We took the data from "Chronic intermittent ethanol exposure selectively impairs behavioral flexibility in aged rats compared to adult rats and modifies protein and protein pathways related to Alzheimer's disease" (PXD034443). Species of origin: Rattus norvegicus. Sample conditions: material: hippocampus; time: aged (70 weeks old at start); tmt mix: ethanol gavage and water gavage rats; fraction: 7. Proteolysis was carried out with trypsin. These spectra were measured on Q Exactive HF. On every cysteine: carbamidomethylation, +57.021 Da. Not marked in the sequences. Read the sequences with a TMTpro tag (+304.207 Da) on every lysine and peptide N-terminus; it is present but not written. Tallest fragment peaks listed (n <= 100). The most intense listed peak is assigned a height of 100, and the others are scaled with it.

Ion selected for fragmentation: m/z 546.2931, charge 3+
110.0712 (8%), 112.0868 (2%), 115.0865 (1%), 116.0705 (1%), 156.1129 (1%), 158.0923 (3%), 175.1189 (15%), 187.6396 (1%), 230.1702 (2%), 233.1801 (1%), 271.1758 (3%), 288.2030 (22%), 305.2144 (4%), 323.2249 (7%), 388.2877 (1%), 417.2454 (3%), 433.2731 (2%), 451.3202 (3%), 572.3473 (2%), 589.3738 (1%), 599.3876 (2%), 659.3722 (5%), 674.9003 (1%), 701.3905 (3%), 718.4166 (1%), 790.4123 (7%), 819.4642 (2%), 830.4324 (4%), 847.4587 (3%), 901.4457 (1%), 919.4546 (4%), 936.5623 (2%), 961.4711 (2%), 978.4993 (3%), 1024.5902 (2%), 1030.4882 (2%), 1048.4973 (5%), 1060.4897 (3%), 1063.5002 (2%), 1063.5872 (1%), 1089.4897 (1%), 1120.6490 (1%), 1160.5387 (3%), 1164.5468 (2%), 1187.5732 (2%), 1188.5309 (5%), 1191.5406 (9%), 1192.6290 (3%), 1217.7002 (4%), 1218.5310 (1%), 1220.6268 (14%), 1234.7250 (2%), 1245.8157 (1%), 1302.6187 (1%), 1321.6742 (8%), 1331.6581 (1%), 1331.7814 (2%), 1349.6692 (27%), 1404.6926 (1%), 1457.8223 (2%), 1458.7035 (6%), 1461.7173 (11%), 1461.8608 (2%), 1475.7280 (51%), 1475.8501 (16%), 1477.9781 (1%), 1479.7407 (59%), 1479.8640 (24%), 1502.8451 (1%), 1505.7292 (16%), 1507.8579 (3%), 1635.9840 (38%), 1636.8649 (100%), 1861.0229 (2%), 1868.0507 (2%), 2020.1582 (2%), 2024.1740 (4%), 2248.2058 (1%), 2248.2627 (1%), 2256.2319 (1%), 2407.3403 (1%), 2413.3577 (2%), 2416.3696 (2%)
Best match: QREEMLEEIR (firm)
Modified residues: only the fixed ones
Formula: C62[13C]7H118N18[15N]2O23S
Theoretical neutral mass: 1635.8575 Da
Intensity explained: 44%
Backbone bonds with an ion: 8 of 9
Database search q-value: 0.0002
Protein's organism: Rattus norvegicus
Explained peaks: precursor 1636.8649, b8 1349.6692, y2 288.2030, y1 175.1189, b7 1220.6268, a8 1321.6742, y6 790.4123, y8 1048.4973, y5 659.3722, y7 919.4546, cleaved tag 305.2144, b4-NH3 830.4324, y3 417.2454, b3-NH3 701.3905, y1-NH3 158.0923, y2-NH3 271.1758, b5 978.4993, b4 847.4587, a7 1192.6290, y9-NH3 1187.5732, b1 433.2731, b2-NH3 572.3473, b5-NH3 961.4711, immonium R-NH3 112.0868, y8-H2O 1030.4882, a4 819.4642, b2 589.3738, y7-H2O 901.4457, b8-H2O 1331.6581, b3 718.4166